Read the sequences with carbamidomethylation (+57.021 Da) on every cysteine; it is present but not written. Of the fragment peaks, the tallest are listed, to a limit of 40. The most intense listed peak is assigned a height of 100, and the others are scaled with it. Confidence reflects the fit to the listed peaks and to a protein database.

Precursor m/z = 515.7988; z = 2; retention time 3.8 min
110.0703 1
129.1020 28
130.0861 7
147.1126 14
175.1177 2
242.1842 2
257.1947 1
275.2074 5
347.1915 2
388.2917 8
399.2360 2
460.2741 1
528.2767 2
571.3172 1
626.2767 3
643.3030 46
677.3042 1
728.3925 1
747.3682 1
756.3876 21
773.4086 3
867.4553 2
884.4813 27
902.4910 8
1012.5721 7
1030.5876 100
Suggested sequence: RLEEDLKK
Confidence: almost certain
Other contenders: none
PTMs: none
Elemental formula: C44H79N13O15
Error: +1.2 ppm
Bond coverage: 5 of 7
Neutral mass: 1029.583 Da
Residues the ladder does not order: R1-E3
Assigned peaks: y1-H2O at 129.1020, y1-NH3 at 130.0861, y1 at 147.1126, LK internal at 242.1842, y2-H2O at 257.1947, y2 at 275.2074, y3 at 388.2917, b3 at 399.2360, b4 at 528.2767, b5-NH3 at 626.2767, b5 at 643.3030, a6 at 728.3925, b6 at 756.3876, b7-NH3 at 867.4553, b7 at 884.4813, prec at 1030.5876

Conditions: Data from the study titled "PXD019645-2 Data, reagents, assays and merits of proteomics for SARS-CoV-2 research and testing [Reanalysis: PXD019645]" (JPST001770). Peptides were produced with trypsin as the protease. Run on Orbitrap Fusion Lumos.